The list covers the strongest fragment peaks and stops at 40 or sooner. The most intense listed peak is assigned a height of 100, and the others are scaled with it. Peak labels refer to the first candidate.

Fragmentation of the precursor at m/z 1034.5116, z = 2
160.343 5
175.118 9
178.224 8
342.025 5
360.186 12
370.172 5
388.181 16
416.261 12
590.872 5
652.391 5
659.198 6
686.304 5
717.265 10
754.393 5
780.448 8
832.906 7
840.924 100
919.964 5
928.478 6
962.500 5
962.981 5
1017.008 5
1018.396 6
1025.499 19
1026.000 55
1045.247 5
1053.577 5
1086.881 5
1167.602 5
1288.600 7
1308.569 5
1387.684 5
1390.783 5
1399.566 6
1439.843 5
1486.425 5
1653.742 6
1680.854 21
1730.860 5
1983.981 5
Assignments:
175.118: y1
360.186: a5
370.172: b5-H2O
388.181: b5
416.261: y3
652.391: y5
686.304: b8
780.448: y6
840.924: y15++
962.500: y18++
1025.499: parent-H2O++
1026.000: parent-NH3++
1053.577: y9
1167.602: y10
1288.600: b14
1680.854: y15
Putative peptide: SGSGVPNSNTNSSVQHVQIR
Match confidence: 90%
Mods: none
Calculated mass: 2067.0093 Da
Mass error: -0.3 ppm
Intensity explained: 69%

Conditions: The sample: run type: standard. Precursors were fragmented using HCD. No biological sample was used; the peptides were synthesised.